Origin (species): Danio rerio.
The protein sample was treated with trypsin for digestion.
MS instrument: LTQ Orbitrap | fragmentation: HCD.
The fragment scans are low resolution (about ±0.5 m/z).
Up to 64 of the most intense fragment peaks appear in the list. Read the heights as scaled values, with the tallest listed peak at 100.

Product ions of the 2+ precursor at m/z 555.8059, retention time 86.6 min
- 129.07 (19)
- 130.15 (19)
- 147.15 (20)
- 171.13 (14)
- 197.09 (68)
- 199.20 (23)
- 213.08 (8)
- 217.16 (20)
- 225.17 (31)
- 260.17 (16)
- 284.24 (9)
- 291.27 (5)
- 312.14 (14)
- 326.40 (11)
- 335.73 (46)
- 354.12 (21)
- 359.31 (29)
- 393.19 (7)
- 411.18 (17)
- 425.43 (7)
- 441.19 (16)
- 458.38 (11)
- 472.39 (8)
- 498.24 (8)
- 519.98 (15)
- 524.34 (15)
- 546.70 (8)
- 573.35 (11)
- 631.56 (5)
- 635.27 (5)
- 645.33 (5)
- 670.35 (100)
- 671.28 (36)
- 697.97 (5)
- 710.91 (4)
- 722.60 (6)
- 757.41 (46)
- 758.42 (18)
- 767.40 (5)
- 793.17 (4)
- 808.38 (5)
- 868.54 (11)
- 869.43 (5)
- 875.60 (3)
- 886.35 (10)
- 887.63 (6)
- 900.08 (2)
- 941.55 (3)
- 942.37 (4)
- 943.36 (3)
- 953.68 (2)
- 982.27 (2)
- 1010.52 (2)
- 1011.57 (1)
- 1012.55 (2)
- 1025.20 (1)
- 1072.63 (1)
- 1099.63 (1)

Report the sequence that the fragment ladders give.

Precursor m/z 555.8059 at 2+ works out to 1109.597 Da neutral mass.

We read the y series from the C-terminus, starting from water plus a proton (19.018):
y1 147.15: +128.13 = K/Q
y2 260.17: +113.02 = L/I
y3 359.31: +99.14 = V
y4 458.38: +99.07 = V
y5 573.35: +114.97 = D
y6 670.35: +97.00 = P
y7 757.41: +87.06 = S
y8 886.35: +128.94 = E
Mass difference, last y ion to MH+: 224.25 = a gap (could be H + S, in either order)

b ladder as read from the N-terminus, with a proton (1.007) as the base:
b2 225.17: +224.16 = a gap (could be H + S, in either order)
b3 354.12: +128.95 = E
b4 441.19: +87.07 = S

These singly charged ions give only part of the sequence: <gap 224.16>ESPDVVL(K/Q). L = Leu or Ile.

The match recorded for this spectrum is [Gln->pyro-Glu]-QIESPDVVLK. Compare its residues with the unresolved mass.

[Gln->pyro-Glu]-QI weighs 224.116, for the gap of 224.16.
Its calculated mass is 1109.597 Da, and the precursor gives 1109.597.

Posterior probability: 0.99
Assignments: [(129.07, "y1-H2O"), (147.15, "y1"), (197.09, "a2"), (225.17, "b2"), (260.17, "y2"), (335.73, "y6²⁺"), (354.12, "b3"), (359.31, "y3"), (441.19, "b4"), (458.38, "y4"), (546.70, "parent-H2O²⁺"), (573.35, "y5"), (635.27, "b6-H2O"), (670.35, "y6"), (671.28, "y6 M+1"), (757.41, "y7"), (758.42, "y7 M+1"), (868.54, "y8-H2O"), (886.35, "y8")]